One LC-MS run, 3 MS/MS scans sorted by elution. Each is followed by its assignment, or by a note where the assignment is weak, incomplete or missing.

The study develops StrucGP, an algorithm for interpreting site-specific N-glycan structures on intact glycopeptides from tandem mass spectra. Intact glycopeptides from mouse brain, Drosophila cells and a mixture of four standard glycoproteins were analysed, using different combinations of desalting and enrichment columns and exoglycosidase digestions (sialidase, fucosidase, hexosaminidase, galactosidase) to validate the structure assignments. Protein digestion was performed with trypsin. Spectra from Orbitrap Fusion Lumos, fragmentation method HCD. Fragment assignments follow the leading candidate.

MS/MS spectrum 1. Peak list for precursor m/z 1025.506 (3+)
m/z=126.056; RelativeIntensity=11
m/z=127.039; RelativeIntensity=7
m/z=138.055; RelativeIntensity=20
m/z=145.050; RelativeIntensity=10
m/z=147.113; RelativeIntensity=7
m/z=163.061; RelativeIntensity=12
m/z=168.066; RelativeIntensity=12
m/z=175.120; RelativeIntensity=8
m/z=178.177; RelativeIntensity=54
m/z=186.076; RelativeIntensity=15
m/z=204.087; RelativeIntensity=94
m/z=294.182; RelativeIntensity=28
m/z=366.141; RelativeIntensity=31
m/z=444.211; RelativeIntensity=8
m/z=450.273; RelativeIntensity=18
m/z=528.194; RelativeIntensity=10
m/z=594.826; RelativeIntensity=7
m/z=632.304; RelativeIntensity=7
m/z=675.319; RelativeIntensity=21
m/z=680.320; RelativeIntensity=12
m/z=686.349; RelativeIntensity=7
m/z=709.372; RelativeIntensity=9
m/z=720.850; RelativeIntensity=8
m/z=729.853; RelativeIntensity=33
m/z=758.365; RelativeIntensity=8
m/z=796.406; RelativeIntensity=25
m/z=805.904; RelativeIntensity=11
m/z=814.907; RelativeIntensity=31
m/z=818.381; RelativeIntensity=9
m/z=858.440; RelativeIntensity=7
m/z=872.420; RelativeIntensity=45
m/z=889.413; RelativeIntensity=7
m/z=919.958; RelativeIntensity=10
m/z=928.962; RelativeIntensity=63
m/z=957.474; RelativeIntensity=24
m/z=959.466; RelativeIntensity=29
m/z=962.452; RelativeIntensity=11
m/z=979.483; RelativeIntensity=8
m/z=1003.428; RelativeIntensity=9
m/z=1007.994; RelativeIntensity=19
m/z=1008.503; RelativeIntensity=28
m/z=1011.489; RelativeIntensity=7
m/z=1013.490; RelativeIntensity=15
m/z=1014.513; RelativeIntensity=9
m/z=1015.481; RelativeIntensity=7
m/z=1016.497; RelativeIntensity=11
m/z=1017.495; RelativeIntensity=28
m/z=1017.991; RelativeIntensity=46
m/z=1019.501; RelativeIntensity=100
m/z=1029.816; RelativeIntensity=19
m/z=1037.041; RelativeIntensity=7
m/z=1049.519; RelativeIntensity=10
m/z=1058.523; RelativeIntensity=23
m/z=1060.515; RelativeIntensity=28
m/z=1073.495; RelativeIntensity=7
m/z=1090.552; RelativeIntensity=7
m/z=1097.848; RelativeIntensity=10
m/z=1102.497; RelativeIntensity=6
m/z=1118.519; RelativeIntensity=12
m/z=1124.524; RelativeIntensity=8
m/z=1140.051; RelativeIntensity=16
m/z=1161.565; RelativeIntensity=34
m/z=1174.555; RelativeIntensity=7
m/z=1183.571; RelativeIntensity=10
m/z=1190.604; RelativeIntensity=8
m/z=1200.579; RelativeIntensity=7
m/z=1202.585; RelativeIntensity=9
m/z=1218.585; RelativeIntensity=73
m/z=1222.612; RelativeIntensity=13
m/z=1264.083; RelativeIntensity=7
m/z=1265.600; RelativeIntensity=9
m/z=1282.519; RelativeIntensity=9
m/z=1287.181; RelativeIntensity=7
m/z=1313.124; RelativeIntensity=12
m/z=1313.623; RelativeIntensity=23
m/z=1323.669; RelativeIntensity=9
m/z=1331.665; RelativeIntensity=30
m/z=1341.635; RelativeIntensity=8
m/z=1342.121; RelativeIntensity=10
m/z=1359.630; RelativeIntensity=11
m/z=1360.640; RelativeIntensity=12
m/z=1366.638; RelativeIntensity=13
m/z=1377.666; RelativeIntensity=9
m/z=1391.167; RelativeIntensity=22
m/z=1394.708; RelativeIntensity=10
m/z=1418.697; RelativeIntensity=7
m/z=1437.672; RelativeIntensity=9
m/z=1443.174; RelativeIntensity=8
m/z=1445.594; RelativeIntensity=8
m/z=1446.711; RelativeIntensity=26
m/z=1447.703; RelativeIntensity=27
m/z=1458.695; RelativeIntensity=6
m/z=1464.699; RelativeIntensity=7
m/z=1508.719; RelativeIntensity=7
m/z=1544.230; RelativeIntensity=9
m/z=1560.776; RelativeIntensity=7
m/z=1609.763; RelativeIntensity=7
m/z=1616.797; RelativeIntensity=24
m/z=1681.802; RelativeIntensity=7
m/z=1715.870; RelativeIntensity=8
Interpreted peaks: 147.113 [y1]; 294.182 [y2]; 450.273 [y4]; 1161.565 [y11]; 758.365 [b14²⁺]; 957.474 [b18²⁺]; 1313.124 [b25²⁺]; 1341.635 [b26²⁺]; 1391.167 [b27²⁺]; 1464.699 [b28²⁺]; 1019.501 [p-H2O³⁺]; 1313.623 [b25²⁺ 13C]
Sequence: ADDEEKKEDVGTVVGIDLGTTYSCVGVFK (toss-up, 45%)

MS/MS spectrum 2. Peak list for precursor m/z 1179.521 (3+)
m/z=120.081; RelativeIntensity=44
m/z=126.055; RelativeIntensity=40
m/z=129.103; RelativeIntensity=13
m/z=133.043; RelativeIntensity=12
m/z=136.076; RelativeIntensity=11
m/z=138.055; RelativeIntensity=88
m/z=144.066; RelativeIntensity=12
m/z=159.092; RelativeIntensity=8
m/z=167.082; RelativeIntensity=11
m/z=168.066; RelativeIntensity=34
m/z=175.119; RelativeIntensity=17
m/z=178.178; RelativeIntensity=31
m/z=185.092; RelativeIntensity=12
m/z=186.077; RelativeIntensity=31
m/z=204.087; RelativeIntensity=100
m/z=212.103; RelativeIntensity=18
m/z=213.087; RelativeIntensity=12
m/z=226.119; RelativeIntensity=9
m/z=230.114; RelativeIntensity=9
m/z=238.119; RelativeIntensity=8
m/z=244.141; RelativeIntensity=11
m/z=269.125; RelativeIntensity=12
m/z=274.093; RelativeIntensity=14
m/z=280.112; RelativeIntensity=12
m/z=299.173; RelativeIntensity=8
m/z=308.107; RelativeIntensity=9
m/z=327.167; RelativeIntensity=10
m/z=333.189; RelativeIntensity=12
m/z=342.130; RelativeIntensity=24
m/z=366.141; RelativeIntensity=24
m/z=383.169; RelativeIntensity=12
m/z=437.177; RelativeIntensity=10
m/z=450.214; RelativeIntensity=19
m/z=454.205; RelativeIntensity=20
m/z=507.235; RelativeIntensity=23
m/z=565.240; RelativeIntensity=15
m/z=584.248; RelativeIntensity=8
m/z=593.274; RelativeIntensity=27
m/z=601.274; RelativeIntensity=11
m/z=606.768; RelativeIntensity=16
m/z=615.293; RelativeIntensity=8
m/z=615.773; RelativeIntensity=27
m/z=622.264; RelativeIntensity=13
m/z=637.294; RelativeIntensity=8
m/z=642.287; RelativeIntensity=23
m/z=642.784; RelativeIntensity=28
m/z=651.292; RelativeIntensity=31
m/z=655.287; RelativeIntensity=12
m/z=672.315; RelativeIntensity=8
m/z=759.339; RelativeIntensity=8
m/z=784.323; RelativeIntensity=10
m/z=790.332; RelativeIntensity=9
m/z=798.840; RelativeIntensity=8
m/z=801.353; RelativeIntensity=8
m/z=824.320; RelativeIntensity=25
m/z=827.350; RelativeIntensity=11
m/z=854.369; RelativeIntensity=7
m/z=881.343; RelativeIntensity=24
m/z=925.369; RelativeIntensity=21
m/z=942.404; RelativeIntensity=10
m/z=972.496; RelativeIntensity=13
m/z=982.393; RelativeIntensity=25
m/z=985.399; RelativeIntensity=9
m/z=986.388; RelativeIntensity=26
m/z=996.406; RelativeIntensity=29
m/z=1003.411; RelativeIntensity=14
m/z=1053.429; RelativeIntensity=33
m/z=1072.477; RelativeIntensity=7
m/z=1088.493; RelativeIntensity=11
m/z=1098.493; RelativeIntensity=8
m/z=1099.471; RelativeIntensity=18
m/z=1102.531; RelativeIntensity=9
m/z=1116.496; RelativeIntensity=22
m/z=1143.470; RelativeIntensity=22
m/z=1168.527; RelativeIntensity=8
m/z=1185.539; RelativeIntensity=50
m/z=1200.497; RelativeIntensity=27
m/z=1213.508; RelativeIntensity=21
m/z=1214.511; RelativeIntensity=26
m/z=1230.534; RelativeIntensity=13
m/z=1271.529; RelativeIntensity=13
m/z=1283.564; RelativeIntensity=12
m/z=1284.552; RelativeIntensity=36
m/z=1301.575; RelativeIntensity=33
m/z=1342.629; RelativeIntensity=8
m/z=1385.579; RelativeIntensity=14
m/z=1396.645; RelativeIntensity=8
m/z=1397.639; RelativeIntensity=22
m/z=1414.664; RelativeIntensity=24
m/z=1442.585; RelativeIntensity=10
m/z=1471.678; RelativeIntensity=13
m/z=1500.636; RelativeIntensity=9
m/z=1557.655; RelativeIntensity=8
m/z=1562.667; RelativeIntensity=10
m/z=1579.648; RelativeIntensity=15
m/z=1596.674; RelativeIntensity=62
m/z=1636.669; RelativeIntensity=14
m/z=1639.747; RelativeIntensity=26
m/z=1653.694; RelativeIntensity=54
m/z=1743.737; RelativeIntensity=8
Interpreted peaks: 175.119 [y1]; 507.235 [y4]; 622.264 [y5]; 824.320 [y7]; 881.343 [y8]; 982.393 [y9]; 1053.429 [y10]; 1200.497 [y11]; 1271.529 [y12]; 1385.579 [y13]; 1442.585 [y14]; 230.114 [b2]; 672.315 [b6]; 801.353 [b7]; 1003.411 [b9]; 1116.496 [b10]; 1230.534 [b11]; 615.773 [b11²⁺]; 1301.575 [b12]; 651.292 [b12²⁺]; 1414.664 [b13]; 212.103 [b2-H2O]; 213.087 [b2-NH3]; 655.287 [b6-NH3]; 784.323 [b7-NH3]; 985.399 [b9-H2O]; 986.388 [b9-NH3]; 1098.493 [b10-H2O]; 1099.471 [b10-NH3]; 1213.508 [b11-NH3]; 606.768 [b11-H2O²⁺]; 1283.564 [b12-H2O]; 1284.552 [b12-NH3]; 642.287 [b12-H2O²⁺]; 642.784 [b12-NH3²⁺]; 1396.645 [b13-H2O]; 1397.639 [b13-NH3]; 1557.655 [b14-NH3]; 299.173 [internal-INA]; 120.081 [immonium F]; 133.043 [immonium C(cam)]; 1214.511 [b11-NH3 13C]
Sequence: QTFTGHESDINAIC[Carbamidomethyl]FFPKGNAFATGSDDATC[Carbamidomethyl]R isolated at M+1 (very likely, 85%)
Backbone bonds with an ion: 19 of 31
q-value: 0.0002

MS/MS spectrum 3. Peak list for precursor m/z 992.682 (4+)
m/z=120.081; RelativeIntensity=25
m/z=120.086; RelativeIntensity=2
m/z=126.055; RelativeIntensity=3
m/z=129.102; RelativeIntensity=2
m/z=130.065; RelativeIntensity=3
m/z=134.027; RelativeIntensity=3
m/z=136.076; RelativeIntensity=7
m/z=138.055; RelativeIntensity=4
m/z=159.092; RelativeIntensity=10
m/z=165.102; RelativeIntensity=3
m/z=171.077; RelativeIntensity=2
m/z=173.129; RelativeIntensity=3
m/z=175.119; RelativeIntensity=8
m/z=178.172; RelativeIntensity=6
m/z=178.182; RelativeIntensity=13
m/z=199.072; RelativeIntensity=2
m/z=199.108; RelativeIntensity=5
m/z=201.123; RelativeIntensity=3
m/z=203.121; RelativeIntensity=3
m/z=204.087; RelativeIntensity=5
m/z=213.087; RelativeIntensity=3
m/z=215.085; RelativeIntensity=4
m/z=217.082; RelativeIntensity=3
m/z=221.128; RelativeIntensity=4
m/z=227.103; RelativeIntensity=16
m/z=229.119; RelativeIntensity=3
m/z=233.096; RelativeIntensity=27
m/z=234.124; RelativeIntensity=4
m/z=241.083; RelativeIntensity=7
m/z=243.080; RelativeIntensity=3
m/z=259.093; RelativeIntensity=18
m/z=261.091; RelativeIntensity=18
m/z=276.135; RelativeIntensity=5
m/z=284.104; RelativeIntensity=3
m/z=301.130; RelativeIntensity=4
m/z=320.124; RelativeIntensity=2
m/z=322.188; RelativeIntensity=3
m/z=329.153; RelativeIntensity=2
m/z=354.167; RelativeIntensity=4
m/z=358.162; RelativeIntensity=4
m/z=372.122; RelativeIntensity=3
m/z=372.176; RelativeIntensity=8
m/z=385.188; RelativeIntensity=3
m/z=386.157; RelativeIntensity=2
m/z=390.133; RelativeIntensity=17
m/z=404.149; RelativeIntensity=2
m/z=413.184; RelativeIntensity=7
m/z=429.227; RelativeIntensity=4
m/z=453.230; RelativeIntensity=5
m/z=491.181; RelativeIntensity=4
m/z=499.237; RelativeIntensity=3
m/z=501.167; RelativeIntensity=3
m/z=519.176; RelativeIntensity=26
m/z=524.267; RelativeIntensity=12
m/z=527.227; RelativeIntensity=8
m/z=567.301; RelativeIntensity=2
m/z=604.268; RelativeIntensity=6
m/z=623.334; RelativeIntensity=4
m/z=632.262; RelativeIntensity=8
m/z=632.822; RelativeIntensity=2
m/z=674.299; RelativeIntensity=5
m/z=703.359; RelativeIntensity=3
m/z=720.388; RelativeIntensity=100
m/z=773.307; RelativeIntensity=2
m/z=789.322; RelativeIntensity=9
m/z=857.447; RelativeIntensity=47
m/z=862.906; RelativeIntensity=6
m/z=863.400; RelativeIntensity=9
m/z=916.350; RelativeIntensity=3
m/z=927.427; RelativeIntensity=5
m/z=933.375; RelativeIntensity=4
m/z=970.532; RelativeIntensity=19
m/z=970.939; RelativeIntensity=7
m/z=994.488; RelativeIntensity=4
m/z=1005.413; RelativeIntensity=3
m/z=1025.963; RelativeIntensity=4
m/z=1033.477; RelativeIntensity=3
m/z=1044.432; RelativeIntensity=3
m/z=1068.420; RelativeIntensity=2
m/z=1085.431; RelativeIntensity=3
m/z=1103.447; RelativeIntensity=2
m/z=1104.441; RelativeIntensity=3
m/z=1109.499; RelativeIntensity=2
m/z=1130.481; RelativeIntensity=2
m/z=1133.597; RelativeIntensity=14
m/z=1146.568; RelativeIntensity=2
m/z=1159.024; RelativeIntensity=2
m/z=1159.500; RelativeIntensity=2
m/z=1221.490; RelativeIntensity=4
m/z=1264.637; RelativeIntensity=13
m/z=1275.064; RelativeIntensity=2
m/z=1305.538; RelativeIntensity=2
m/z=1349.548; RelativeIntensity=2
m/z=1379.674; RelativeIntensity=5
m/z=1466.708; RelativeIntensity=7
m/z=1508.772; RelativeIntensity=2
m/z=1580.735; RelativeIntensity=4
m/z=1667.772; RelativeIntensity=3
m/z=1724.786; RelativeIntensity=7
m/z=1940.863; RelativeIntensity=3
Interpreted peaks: -
Sequence: unidentified